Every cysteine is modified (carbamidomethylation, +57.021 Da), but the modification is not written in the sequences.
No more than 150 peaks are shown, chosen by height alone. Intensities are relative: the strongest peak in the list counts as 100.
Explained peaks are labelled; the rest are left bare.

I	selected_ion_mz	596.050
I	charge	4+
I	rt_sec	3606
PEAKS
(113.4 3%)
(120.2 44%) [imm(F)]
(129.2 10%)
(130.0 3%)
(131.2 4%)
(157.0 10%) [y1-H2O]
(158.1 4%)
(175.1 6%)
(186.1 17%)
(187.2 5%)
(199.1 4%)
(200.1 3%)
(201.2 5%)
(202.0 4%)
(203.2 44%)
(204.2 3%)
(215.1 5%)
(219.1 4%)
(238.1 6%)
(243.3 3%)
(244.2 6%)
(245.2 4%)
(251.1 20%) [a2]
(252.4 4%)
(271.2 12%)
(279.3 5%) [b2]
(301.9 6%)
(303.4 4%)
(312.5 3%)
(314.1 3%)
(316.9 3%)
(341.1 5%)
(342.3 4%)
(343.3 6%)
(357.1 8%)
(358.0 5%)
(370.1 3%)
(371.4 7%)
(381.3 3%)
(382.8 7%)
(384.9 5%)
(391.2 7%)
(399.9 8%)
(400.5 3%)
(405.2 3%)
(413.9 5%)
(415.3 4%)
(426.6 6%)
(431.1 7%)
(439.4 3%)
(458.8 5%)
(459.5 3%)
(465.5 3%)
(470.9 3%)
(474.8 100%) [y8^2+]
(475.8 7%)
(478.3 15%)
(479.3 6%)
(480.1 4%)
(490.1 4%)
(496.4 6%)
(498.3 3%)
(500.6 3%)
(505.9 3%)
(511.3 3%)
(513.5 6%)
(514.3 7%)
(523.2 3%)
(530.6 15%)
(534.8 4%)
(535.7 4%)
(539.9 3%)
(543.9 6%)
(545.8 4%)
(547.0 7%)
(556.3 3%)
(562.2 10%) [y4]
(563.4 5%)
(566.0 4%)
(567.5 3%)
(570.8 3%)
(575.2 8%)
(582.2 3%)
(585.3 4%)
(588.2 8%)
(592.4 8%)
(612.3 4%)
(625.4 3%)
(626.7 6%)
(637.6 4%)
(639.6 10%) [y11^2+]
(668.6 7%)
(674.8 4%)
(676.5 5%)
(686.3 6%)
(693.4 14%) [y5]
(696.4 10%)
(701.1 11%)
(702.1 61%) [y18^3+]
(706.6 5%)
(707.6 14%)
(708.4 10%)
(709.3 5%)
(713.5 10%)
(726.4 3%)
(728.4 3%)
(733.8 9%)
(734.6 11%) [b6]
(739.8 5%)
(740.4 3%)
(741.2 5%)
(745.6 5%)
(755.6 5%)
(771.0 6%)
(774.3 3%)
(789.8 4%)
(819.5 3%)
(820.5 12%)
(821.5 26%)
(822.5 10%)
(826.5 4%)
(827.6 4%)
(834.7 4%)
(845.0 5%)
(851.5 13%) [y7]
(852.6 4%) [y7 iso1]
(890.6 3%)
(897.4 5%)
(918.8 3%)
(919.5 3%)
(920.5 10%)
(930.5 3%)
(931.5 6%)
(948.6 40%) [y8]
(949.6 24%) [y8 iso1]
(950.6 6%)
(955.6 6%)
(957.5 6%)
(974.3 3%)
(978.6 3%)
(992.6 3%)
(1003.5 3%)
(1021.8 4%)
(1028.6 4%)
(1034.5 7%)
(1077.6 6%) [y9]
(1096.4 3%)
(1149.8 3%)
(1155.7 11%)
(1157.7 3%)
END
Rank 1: FMTVRVEQLEAEPSAMMQKR (confidence 0.99)
Bond coverage: 8 of 19
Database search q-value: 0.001
Organism: Methylorubrum extorquens

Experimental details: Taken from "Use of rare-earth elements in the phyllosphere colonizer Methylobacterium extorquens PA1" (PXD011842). Sample from Methylorubrum extorquens PA1. Recorded for this sample: strain: PA1; material: bacterial cells. Peptides were generated by digestion with trypsin. These are HCD spectra acquired on Orbitrap Fusion. Expect fragment mass errors of up to 0.5 m/z.